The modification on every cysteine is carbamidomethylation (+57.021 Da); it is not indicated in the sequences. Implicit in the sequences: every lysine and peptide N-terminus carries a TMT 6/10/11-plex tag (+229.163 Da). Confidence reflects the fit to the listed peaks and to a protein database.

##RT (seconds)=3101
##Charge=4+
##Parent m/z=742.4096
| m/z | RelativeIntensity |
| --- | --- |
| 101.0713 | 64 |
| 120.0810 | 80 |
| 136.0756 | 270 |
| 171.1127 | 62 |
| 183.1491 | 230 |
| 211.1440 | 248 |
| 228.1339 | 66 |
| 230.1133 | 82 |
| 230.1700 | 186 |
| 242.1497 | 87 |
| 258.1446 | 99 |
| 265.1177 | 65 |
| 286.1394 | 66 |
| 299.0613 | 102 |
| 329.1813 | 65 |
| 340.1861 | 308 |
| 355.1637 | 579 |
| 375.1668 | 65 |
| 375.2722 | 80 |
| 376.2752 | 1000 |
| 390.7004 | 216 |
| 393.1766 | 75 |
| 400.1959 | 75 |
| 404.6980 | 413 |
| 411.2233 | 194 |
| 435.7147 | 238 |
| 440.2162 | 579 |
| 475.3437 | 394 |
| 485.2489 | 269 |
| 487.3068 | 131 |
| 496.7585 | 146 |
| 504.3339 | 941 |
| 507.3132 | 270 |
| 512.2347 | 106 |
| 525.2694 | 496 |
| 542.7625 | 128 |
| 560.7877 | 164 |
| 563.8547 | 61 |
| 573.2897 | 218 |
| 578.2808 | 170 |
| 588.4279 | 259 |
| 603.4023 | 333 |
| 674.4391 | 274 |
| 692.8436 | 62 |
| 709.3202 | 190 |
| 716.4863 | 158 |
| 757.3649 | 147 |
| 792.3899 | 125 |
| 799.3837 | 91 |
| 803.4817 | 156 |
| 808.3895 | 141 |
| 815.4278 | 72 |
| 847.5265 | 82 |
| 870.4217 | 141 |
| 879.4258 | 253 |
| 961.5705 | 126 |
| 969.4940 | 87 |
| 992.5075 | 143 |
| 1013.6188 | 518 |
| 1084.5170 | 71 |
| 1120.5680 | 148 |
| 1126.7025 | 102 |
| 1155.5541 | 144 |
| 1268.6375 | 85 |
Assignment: M(ox)ANM(ox)VALGAYTQATGVLPLEAVQK [99%]
Molecular formula: C125[13C]8H222N30[15N]2O39S2 | Calculated mass: 2965.6022 Da | Precursor mass error: +2.4 ppm | From protein: 2-oxoacid:ferredoxin oxidoreductase subunit gamma (DQK91_04195, A0A6P1ZJW5) | Location: 129-152 | Species: Oceanidesulfovibrio marinus | Measured neutral mass: 2965.609 Da
Ion assignments: 101.0713: imm. Q | 136.0756: imm. Y | 230.1133: internal ATG | 230.1700: cleaved tag | 242.1497: internal ALG | 258.1446: internal TGV | 329.1813: internal ATGV | 340.1861: internal PLE | 375.1668: internal YTQ-H2O | 376.2752: y1 | 393.1766: internal YTQ | 411.2233: internal PLEA | 487.3068: y2-NH3 | 504.3339: y2 | 507.3132: y7 2+ | 563.8547: y8 2+ | 603.4023: y3 | 674.4391: y4 | 709.3202: b4 | 803.4817: y5 | 808.3895: b5 | 815.4278: b6-CH4SO | 879.4258: b6 | 992.5075: b7 | 1013.6188: y7 | 1120.5680: b9 | 1126.7025: y8

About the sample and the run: The sample is from Oceanidesulfovibrio marinus. Protein digestion was performed with trypsin. Which instrument and fragmentation? Q Exactive Plus and HCD.